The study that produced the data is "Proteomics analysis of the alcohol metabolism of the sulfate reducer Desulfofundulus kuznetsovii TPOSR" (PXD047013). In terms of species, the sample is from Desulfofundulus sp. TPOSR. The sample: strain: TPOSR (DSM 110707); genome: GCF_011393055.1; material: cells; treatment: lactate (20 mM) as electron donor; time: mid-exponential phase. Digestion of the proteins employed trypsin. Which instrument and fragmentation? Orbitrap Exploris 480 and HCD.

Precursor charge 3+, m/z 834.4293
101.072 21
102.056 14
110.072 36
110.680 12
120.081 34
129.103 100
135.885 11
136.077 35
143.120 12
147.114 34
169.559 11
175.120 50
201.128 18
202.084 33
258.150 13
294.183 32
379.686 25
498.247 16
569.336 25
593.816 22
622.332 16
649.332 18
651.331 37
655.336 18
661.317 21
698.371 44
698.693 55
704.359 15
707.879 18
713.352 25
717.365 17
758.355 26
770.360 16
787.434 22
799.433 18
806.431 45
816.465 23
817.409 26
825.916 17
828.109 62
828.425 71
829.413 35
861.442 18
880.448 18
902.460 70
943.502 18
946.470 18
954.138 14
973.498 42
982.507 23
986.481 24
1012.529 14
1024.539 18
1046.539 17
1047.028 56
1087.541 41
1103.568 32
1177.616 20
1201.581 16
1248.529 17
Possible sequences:
1. VREIAETKMQDLNAN(deam)DIEAAIR (confidence 0.98)
Modified residues: deamidation on N15
Chemical formula: C104H177N31O38S
Mass error: +2.8 ppm
Explained intensity: 30%
Cleavages seen: 9 of 21
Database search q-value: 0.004
Measured neutral mass: 2500.266 Da
Order taken from the database: V1-A5, E6-T7, K8-Q10, D16-I21
What each peak is:
101.072 Imm-Q
102.056 Imm-E
120.081 b2-NH3++
175.120 y1
569.336 b5
593.816 b10++
651.331 b11++
707.879 b12++
713.352 y13-H2O++
787.434 y7
799.433 b7
828.425 parent-H2O+++
902.460 y8
973.498 y9
1087.541 y10